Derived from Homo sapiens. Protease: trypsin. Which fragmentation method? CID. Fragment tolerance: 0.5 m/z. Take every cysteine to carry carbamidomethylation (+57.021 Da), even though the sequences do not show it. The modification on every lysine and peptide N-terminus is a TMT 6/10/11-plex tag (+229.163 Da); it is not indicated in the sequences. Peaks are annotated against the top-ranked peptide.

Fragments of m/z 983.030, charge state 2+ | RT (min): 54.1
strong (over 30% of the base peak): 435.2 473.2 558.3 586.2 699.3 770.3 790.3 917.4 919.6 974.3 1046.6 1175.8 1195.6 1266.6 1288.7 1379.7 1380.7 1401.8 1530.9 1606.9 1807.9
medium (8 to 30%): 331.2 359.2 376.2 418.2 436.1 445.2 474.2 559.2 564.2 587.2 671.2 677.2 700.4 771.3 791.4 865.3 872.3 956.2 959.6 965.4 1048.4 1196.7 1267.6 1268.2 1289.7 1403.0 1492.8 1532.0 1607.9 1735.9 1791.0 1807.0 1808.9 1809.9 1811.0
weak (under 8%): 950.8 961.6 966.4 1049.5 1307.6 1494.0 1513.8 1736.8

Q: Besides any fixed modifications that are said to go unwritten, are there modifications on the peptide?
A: Negative.

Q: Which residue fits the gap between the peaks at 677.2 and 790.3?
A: With a residue mass of 113.1, leucine or isoleucine (L/I) matches the gap of 113.1.

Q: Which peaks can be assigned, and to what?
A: 435.2 = y3 | 564.2 = y4 | 677.2 = y5 | 790.3 = y6 | 919.6 = y7 | 1048.4 = y8 | 1195.6 = y9 | 1266.6 = y10 | 1379.7 = y11 | 1492.8 = y12 | 1606.9 = y13 | 359.2 = b1 | 473.2 = b2 | 586.2 = b3 | 699.3 = b4 | 770.3 = b5 | 917.4 = b6 | 1046.6 = b7 | 1175.8 = b8 | 1288.7 = b9 | 1401.8 = b10 | 1530.9 = b11 | 1791.0 = b13 | 418.2 = y3-NH3 | 1513.8 = b11-NH3 | 331.2 = a1 | 445.2 = a2 | 558.3 = a3 | 974.3 = p-H2O++ | 436.1 = y3 iso1 | 474.2 = b2 iso1 | 587.2 = b3 iso1 | 700.4 = b4 iso1 | 771.3 = b5 iso1 | 791.4 = y6 iso1 | 1049.5 = y8 iso1 | 1196.7 = y9 iso1 | 1267.6 = y10 iso1 | 1289.7 = b9 iso1 | 1380.7 = y11 iso1 | 1403.0 = b10 iso1 | 1494.0 = y12 iso1 | 1532.0 = b11 iso1 | 1607.9 = y13 iso1

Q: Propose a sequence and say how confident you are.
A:
  ENIIAFEEIIEPYR	almost certain, 99%

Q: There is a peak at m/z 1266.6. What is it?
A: The ion at m/z 1266.6 is y10, corresponding to the last 10 residues (AFEEIIEPYR), charge 1+.

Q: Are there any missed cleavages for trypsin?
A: No.

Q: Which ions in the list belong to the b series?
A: b1, b2, b3, b4, b5, b6, b7, b8, b9, b10, b11 and b13.

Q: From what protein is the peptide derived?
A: Solute carrier family 12 member 2 (SLC12A2, P55011), residues 1099 to 1112.